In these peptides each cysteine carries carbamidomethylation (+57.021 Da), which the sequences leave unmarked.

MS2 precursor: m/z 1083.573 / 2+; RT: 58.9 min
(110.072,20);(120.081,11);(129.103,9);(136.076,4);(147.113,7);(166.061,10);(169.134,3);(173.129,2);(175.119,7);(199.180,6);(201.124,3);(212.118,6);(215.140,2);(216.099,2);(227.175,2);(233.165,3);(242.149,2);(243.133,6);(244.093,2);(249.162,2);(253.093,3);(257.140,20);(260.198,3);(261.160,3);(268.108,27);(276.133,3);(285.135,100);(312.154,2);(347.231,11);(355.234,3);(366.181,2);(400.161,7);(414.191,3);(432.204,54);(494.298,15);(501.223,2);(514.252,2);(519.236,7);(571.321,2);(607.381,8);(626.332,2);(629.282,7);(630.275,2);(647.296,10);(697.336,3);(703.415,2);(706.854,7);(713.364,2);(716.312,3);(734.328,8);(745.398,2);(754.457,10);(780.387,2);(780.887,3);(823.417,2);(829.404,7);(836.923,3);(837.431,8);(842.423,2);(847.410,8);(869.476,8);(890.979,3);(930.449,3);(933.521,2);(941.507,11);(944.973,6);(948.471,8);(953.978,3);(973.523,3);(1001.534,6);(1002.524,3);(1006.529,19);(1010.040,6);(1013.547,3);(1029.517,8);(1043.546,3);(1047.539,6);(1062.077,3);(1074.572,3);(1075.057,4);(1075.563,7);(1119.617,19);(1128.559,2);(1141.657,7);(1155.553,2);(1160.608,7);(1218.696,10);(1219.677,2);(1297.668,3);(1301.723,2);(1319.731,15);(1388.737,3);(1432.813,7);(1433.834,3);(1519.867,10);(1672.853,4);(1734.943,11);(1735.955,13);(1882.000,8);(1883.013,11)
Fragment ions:
147.113,y1
260.198,y2
347.231,y3
494.298,y4
607.381,y5
754.457,y6
869.476,y7
1006.529,y8
1119.617,y9
1218.696,y10
1319.731,y11
1432.813,y12
1519.867,y13
1734.943,y15
1882.000,y16
941.507,y16(2+)
1010.040,y17(2+)
285.135,b2
432.204,b3
519.236,b4
647.296,b5
734.328,b6
847.410,b7
948.471,b8
1047.539,b9
1160.608,b10
1297.668,b11
706.854,b12(2+)
780.387,b13(2+)
1672.853,b14
836.923,b14(2+)
953.978,b16(2+)
129.103,y1-18
1301.723,y11-18
414.191,b3-18
501.223,b4-18
629.282,b5-18
630.275,b5-17
716.312,b6-18
829.404,b7-18
930.449,b8-18
1029.517,b9-18
944.973,b16-18(2+)
257.140,a2
1074.572,parent-18(2+)
1075.057,parent-17(2+)
173.129,int SL-28
201.124,int SL
215.140,int LT
216.099,int SQ
233.165,int FL-28
253.093,int HD
261.160,int FL
400.161,int HDF
110.072,imm. H
120.081,imm. F
780.887,b13(2+) 13C
1075.563,parent-17(2+) 13C
1735.955,y15 13C
1883.013,y16 13C
Possible identities: {"FHFSQSLTVIHDFLFSLK": "very strong"}
Calculated mass: 2165.1310 Da
Bonds covered: 17 of 17
Protein: FAS-associated factor 2 (FAF2, Q96CS3)
Location: 378-395
Species: Homo sapiens

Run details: Sample source (organism): Homo sapiens. The protease here was trypsin. Peptide fragmentation: HCD.